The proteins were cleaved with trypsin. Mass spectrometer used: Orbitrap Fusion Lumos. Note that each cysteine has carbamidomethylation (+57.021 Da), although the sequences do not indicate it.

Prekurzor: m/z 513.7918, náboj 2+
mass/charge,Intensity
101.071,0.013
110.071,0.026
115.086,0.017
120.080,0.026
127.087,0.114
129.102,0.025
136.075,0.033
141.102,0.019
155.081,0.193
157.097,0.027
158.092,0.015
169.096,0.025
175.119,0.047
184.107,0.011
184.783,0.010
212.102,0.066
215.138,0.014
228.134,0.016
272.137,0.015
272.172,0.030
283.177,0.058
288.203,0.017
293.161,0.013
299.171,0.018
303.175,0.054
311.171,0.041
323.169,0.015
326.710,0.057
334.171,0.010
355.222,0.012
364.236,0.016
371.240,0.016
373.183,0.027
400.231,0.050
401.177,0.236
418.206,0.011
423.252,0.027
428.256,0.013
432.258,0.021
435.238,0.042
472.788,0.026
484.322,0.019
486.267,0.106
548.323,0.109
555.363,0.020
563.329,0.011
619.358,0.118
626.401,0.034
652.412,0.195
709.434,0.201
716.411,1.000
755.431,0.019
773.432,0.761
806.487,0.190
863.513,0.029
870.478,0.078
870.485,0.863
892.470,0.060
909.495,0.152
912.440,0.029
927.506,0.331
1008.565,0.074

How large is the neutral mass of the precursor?
1025.569 Da. Working: subtract the proton mass 1.00728 from the m/z, then multiply by 2.

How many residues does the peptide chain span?
10 residues.

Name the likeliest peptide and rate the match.
VGPGPALM(+15.99)LR [99%]

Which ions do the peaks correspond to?
127.087 GP-CO internal, 129.102 a2, 141.102 PA-CO internal, 155.081 GP internal, 157.097 b2, 158.092 y1-NH3, 169.096 PA internal, 175.119 y1, 212.102 GPG internal, 283.177 a4, 288.203 y2, 293.161 b4-H2O, 311.171 b4, 323.169 PGPA internal, 371.240 y3-CH4SO, 435.238 y3, 484.322 y4-CH4SO, 548.323 y4, 555.363 y5-CH4SO, 619.358 y5, 652.412 y6-CH4SO, 709.434 y7-CH4SO, 716.411 y6, 773.432 y7, 806.487 y8-CH4SO, 863.513 y9-CH4SO, 870.485 y8, 927.506 y9